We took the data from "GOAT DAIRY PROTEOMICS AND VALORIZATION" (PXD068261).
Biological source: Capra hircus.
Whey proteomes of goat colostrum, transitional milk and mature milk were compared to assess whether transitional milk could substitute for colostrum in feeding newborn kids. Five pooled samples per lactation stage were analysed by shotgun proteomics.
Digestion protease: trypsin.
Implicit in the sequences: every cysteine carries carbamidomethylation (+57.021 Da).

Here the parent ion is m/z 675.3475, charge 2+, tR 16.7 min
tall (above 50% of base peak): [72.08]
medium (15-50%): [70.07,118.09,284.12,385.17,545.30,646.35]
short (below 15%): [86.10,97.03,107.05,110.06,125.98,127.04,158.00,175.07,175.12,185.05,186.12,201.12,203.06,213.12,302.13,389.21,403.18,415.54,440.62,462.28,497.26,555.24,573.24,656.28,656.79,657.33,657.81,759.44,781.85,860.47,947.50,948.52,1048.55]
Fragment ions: 72.08 -> Imm-V | 86.10 -> Imm-L/I | 175.07 -> a2 | 175.12 -> y1 | 185.05 -> b2-H2O | 201.12 -> int. VT | 203.06 -> b2 | 284.12 -> b3-H2O | 302.13 -> b3 | 385.17 -> b4-H2O | 389.21 -> y3 | 403.18 -> b4 | 545.30 -> y5 | 573.24 -> b6-H2O | 646.35 -> y6 | 860.47 -> y8 | 947.50 -> y9 | 1048.55 -> y10
Rank 1: DSVTSTITGVVDR
Certainty: firm, 99%
Formula: C55H96N16O23
Monoisotopic mass: 1348.6834 Da
Intensity explained: 63%
Cleavages seen: 8 of 12
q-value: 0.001
Precursor neutral mass: 1348.680 Da
Residues whose order the peaks leave open: D1-S2, T6-I7, G9-V10, V11-D12